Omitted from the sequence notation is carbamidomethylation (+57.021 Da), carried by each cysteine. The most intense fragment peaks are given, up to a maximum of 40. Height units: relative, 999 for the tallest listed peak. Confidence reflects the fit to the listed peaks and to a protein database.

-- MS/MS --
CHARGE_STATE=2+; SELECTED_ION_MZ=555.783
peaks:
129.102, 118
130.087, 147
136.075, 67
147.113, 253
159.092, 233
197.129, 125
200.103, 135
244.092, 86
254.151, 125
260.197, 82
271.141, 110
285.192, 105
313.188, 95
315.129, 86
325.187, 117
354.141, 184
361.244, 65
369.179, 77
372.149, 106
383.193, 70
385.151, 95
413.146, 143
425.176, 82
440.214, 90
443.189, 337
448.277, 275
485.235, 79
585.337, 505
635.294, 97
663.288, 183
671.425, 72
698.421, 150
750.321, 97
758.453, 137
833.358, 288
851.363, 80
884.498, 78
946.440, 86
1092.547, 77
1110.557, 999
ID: (pyro)-QDWLHSTLK
Match probability: 99%
Mods: cyclisation to pyroglutamate on the N-terminus | Formula: C51H75N13O15
Annotated peaks: 129.102 is y1-H2O; 130.087 is y1-NH3; 147.113 is y1; 159.092 is imm. W; 260.197 is y2; 361.244 is y3; 385.151 is a3; 413.146 is b3; 448.277 is y4; 585.337 is y5; 635.294 is a5; 663.288 is b5; 698.421 is y6; 750.321 is b6; 833.358 is b7-H2O; 851.363 is b7; 884.498 is y7; 946.440 is b8-H2O; 1110.557 is precursor

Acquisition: The study covers Spodoptera frugiperda and Trichoplusia ni. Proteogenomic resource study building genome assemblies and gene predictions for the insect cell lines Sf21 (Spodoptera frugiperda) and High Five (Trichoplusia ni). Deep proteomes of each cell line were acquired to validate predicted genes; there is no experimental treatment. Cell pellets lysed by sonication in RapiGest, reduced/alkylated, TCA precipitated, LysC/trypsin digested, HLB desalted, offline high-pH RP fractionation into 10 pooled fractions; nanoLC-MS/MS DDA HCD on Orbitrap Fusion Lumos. Recorded for this sample: strain: High Five; material: cells; extract: tryptic peptides, high pH reversed-phase prefractionated; method: MaxQuant Andromeda peak list, HCD FTMS. Digest: trypsin. Peaks come from MaxQuant's processed lists, in which most multiply charged fragments are given as 1+.